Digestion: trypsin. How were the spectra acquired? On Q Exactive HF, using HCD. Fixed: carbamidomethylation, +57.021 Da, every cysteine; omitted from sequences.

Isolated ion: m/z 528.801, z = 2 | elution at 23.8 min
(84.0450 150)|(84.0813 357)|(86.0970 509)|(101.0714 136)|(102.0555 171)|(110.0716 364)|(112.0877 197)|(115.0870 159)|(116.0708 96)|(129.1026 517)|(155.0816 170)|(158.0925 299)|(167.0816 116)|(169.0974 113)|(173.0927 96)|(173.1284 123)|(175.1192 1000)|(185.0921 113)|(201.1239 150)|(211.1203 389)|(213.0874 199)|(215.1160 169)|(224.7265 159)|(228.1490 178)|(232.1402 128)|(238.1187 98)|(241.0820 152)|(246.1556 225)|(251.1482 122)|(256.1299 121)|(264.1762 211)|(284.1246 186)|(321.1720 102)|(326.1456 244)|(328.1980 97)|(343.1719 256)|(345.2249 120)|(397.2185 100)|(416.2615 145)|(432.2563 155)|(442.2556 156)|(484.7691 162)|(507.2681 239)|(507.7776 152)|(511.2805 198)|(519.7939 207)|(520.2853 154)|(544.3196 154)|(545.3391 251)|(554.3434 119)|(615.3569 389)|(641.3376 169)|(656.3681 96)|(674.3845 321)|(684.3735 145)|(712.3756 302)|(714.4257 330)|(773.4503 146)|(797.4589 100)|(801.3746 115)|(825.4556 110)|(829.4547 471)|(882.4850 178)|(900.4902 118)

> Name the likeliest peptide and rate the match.
ARDVAQALGR
ID confidence: 99%

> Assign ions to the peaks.
84.0450 = imm. Q-17; 86.0970 = imm. L/I; 101.0714 = imm. Q; 112.0877 = imm. R-17; 158.0925 = y1-17; 175.1192 = y1; 211.1203 = b2-17; 215.1160 = y2-17; 232.1402 = y2; 321.1720 = b6^2+; 326.1456 = b3-17; 328.1980 = y3-17; 343.1719 = b3; 345.2249 = y3; 416.2615 = y4; 484.7691 = y9-17^2+; 519.7939 = parent-18^2+; 520.2853 = parent-17^2+; 544.3196 = y5; 615.3569 = y6; 641.3376 = b6; 712.3756 = b7; 714.4257 = y7; 797.4589 = a8; 825.4556 = b8; 829.4547 = y8; 882.4850 = b9

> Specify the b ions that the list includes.
b3, b6, b7, b8 and b9.